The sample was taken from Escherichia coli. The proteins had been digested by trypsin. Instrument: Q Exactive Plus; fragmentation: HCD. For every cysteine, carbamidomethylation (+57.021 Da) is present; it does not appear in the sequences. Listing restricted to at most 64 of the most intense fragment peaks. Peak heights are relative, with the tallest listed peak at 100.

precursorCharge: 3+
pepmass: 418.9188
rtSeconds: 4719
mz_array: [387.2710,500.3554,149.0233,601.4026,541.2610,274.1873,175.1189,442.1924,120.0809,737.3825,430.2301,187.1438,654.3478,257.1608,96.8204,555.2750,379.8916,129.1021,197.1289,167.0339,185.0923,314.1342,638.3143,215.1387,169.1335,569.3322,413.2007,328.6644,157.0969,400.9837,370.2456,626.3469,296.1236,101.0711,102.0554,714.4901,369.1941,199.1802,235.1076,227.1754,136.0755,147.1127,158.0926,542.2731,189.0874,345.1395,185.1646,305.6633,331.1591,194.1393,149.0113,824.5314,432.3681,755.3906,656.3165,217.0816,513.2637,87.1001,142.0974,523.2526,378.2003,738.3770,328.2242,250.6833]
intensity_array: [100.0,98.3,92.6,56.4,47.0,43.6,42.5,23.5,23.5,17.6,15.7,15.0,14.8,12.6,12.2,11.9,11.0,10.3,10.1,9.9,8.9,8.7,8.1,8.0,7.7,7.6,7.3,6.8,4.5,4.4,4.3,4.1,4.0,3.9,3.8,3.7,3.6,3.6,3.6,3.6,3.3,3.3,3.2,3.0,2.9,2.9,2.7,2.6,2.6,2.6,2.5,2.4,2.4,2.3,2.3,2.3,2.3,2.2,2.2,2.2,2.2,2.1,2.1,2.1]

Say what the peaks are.
  175.1189 y1
  274.1873 y2
  387.2710 y3
  194.1393 y3^2
  500.3554 y4
  250.6833 y4^2
  601.4026 y5
  714.4901 y6
  197.1289 b2
  413.2007 b4
  541.2610 b5
  654.3478 b6
  755.3906 b7
  158.0926 y1-17
  257.1608 y2-17
  370.2456 y3-17
  824.5314 y7-18
  569.3322 y10-18^2
  523.2526 b5-18
  737.3825 b7-18
  169.1335 a2
  513.2637 a5
  626.3469 a6
  157.0969 PS-28 internal
  185.0923 PS internal
  187.1438 LT-28 internal
  189.0874 SE-28 internal
  199.1802 LL-28 internal
  215.1387 LT internal
  217.0816 SE internal
  227.1754 LL internal
  296.1236 PSE-18 internal
  314.1342 PSE internal
  328.2242 LTL internal
  345.1395 SEQ internal
  442.1924 PSEQ internal
  555.2750 PSEQL internal
  101.0711 imm(Q)
  102.0554 imm(E)

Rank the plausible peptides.
#1 VPSEQLTLLVR (confidence 0.99)

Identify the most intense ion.
You are looking at y3 at m/z 387.2710, which corresponds to the last 3 residues (LVR), charge 1+.

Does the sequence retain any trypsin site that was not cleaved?
Count: 0.

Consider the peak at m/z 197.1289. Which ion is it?
Assignment for m/z 197.1289: b2, i.e. the first 2 residues (VP), charge 1+.

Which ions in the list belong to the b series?
b2, b4, b5, b6 and b7.